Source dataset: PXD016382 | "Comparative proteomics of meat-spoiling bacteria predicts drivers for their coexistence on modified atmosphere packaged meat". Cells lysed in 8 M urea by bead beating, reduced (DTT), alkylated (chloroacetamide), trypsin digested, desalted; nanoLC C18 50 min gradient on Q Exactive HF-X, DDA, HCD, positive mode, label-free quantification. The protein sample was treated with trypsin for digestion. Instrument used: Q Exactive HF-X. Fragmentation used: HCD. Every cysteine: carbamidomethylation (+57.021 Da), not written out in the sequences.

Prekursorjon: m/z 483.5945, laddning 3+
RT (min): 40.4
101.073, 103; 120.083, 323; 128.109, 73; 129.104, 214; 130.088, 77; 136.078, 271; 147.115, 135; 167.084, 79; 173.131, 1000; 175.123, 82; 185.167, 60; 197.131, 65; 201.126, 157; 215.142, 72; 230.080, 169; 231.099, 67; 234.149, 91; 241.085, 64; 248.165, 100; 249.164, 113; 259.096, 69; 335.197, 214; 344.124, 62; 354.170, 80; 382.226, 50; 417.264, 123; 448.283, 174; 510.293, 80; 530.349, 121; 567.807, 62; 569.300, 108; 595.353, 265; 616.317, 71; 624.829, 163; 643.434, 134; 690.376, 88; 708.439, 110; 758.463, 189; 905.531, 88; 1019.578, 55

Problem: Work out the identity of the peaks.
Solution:
173.131,a2
120.083,imm. F
758.463,y6
230.080,ND internal
624.829,y10^2
201.126,b2
643.434,y5
417.264,y3
530.349,y4
905.531,y7
175.123,y1
510.293,y8^2
616.317,y10-NH3^2
344.124,NDN internal
567.807,y9^2
1019.578,y8

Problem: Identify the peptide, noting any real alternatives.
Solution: TVNDNFDLINKR
P(correct): 99%